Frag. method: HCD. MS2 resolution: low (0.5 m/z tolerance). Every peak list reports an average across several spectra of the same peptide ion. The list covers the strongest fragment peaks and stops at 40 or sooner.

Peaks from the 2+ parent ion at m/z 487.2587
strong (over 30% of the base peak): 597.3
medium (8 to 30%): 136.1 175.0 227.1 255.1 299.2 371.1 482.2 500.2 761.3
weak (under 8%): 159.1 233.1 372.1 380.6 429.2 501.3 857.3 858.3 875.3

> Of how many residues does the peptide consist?
The peptide is 8 residues long.

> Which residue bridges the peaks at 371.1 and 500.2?
The gap amounts to 129.1; the matching residue is glutamate (E) at residue mass 129.0.

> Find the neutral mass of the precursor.
Mass (neutral) 972.503 Da, computed as (m/z − 1.00728) × 2.

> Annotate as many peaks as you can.
ion	m/z
immonium Y	136.1
y1	175.0
y2-NH3	255.1
y5++	299.2
y3	371.1
y3 isotope	372.1
y6++	380.6
y4-H2O	482.2
y4	500.2
y4 isotope	501.3
y5	597.3
y7-NH3	857.3
y7-NH3 isotope	858.3

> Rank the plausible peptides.
VNYPEVPR (99%)